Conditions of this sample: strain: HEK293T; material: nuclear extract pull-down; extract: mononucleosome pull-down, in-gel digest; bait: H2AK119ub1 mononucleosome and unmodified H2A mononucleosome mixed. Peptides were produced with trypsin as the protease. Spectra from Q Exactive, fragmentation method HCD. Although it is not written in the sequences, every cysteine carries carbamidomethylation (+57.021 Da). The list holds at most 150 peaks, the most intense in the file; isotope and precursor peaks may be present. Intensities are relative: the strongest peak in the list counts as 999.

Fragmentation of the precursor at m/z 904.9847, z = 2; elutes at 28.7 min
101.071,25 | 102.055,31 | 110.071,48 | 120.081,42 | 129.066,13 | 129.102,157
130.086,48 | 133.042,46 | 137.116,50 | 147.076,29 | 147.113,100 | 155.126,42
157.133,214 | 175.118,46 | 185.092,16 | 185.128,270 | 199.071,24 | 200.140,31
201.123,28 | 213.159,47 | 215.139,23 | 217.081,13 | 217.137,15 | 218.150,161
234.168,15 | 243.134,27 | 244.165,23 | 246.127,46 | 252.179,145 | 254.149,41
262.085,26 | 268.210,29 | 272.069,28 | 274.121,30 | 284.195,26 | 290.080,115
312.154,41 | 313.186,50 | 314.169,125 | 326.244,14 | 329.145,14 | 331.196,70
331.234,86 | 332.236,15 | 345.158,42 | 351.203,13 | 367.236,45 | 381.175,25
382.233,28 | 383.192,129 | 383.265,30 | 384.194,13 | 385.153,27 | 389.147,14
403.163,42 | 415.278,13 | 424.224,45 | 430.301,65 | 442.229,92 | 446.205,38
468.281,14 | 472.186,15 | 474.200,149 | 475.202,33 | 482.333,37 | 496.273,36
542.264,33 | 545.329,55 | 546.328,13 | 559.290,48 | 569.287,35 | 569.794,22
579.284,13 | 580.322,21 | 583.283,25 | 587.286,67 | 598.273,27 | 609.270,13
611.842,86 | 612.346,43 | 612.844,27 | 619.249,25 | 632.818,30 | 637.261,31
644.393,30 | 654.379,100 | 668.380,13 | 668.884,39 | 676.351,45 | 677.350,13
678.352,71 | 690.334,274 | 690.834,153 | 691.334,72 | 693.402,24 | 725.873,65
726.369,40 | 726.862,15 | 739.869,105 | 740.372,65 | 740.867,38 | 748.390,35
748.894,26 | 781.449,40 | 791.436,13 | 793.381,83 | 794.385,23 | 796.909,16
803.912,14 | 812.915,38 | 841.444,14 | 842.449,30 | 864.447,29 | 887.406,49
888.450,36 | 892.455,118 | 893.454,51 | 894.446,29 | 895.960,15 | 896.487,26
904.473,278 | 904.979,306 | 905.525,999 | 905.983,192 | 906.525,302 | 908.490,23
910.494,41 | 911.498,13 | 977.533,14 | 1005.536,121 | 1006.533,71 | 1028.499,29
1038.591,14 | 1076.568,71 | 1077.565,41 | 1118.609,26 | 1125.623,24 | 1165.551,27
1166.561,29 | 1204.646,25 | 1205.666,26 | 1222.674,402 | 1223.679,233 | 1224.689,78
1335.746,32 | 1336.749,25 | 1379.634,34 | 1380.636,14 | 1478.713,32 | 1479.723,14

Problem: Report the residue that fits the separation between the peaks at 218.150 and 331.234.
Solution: The gap is 113.084, which matches leucine or isoleucine (L/I), residue mass 113.084.

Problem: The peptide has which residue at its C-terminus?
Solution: Lysine, symbol K.

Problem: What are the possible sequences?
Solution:
- ALECLPSKEHVDVIAK, 99%

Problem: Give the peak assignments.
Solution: 1222.674 y11, 904.979 parent++, 690.334 b12++, 185.128 b2, 1223.679 y11 13C, 157.133 a2, 218.150 y2, 129.102 y1-H2O, 690.834 b12++ 13C, 474.200 b4, 314.169 b3, 290.080 internal EC, 739.869 b13++, 147.113 y1, 442.229 internal PSKE, 331.234 y3, 611.842 y11++, 1224.689 y11 13C2, 691.334 b12++ 13C2, 678.352 internal PSKEHV, 587.286 b5, 430.301 y4, 740.372 b13++ 13C, 545.329 y5, 313.186 internal PSK, 110.071 H immonium, 130.086 y1-NH3, 559.290 a5, 213.159 internal VI, 133.042 C(cam) immonium, 246.127 internal CL-CO, 612.346 y11++ 13C, 403.163 internal LEC, 910.494 y8, 781.449 y7, 740.867 b13++ 13C2, 446.205 a4, 812.915 y14++, 748.390 y13++, 1379.634 b12, 475.202 b4 13C, 1478.713 b13, 1335.746 y12, 102.055 E immonium, 200.140 y2-H2O, 644.393 y6, 274.121 internal CL, 632.818 b11++, 1166.561 b10 13C, 1028.499 b9, 272.069 internal EC-H2O, 201.123 y2-NH3, 612.844 y11++ 13C2, 243.134 internal LE, 1165.551 b10, 385.153 internal LEC-H2O, 284.195 internal VIA, 1205.666 y11-NH3, 262.085 internal EC-CO, 748.894 y13++ 13C, 1204.646 y11-H2O, 1336.749 y12 13C, 583.283 b10++, 1125.623 y10, 215.139 internal LE-CO, 185.092 internal PS, 332.236 y3 13C, 895.960 parent-H2O++, 1479.723 b13 13C, 803.912 y14-H2O++, 1380.636 b12 13C, 1038.591 y9, 579.284 internal PSKEH, 668.380 y12++, 546.328 y5 13C, 911.498 y8 13C

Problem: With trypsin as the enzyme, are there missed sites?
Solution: The enzyme failed to cut after K8, giving a count of 1.

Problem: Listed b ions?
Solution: b2, b3, b4, b5, b9, b10, b11, b12 and b13.

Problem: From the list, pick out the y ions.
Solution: y1, y2, y3, y4, y5, y6, y7, y8, y9, y10, y11, y12, y13 and y14.